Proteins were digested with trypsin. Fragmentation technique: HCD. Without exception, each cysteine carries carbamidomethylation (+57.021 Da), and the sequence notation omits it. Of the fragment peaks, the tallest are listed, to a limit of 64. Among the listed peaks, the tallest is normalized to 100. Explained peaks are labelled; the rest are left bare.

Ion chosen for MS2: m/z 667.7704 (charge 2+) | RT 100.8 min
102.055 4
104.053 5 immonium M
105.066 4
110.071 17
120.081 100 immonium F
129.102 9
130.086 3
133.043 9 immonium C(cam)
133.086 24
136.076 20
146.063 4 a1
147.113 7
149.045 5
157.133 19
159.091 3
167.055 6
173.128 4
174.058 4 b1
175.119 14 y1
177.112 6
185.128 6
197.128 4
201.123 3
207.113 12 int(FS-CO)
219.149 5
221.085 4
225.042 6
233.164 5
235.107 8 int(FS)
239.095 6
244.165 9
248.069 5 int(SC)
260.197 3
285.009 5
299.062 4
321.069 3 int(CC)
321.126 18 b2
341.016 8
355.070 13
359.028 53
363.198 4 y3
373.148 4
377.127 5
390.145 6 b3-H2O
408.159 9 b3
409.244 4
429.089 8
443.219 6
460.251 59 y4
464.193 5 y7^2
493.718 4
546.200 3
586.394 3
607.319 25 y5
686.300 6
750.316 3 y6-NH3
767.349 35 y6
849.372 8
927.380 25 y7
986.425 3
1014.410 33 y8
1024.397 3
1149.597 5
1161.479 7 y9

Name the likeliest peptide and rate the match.
(ac)-MFSCCFPTSR
Estimated confidence: high, 99%